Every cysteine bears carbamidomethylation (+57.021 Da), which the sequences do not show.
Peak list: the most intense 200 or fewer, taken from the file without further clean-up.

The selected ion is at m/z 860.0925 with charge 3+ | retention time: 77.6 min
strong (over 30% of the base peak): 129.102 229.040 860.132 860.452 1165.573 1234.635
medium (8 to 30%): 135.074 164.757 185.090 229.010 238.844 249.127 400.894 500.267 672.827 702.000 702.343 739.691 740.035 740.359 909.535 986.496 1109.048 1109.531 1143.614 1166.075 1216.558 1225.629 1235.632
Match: KYQLSIHETEDPNDNRYLLVM 60% / another sequence or form 40%
Peaks accounted for:
249.127 y2
500.267 b8^2
672.827 b11^2
1109.048 b18^2
1165.573 b19^2
1166.075 b19^2 13C
1234.635 y10
1235.632 y10 13C

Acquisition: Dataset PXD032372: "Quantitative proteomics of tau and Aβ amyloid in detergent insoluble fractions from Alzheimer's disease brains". Species: Homo sapiens. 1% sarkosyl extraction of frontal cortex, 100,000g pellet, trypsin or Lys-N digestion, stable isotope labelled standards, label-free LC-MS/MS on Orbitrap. Experimental condition: material: frontal cortex; clinical group: Alzheimer's disease. Proteolysis: Lys-N. How were the spectra acquired? On Orbitrap Eclipse, using HCD.